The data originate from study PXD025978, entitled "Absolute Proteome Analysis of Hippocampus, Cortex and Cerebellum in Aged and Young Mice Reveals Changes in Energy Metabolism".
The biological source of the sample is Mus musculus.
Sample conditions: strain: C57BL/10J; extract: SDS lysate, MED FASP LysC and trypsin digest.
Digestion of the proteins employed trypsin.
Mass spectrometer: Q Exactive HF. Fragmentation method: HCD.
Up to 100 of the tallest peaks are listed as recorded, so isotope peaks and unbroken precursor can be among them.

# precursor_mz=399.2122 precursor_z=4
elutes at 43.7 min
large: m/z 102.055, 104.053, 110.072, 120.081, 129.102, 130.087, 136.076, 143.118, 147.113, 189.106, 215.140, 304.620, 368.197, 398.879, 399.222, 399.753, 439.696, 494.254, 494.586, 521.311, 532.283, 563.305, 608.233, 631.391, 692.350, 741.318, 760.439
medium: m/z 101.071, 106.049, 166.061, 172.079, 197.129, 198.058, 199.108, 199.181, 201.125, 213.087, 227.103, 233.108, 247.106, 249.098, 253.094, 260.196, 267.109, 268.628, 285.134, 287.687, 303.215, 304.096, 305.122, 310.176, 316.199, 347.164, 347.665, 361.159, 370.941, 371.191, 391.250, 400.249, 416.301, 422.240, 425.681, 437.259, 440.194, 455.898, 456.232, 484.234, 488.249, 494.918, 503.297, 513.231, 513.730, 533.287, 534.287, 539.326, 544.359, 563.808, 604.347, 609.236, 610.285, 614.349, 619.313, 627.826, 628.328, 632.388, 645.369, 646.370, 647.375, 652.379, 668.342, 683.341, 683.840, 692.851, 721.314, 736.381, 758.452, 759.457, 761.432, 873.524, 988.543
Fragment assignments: y1 +K = 147.11, y2 +R = 303.22, y3 +I = 416.30, y4 +Q = 544.36, y5 +S = 631.39, y5++ = 316.20, y6 +E = 760.44, y7 +L = 873.52, y7++ = 437.26, y8 +D = 988.54, y9++ +H = 563.31, y10++ +E = 627.83, y11++ +E = 692.35, y12+++ +P = 494.25, y12++++ = 370.94, b6 = 721.31, b6++ = 361.16, y1-H2O = 129.10, y1-NH3 = 130.09, y10-NH3++ = 619.31, y11-H2O++ = 683.34, internal-PEEHD = 608.23, Q immonium = 101.07, E immonium = 102.06, H immonium = 110.07, y12++++ isotope = 371.19, y12+++ isotope = 494.59, y12+++ 2nd isotope = 494.92, y9++ isotope = 563.81, internal-PEEHD isotope = 609.24, y10++ isotope = 628.33, y11-H2O++ isotope = 683.84, y11++ isotope = 692.85
First choice: IPEEHDLESQIRK
Confidence: 99%
Formula: C68H112N20O24
Monoisotopic mass: 1592.8158 Da
Cleavages seen: 12 of 12
Source protein: Regulatory-associated protein of mTOR (Rptor, Q8K4Q0)
Precursor neutral mass: 1592.820 Da
Order not shown by the fragments: none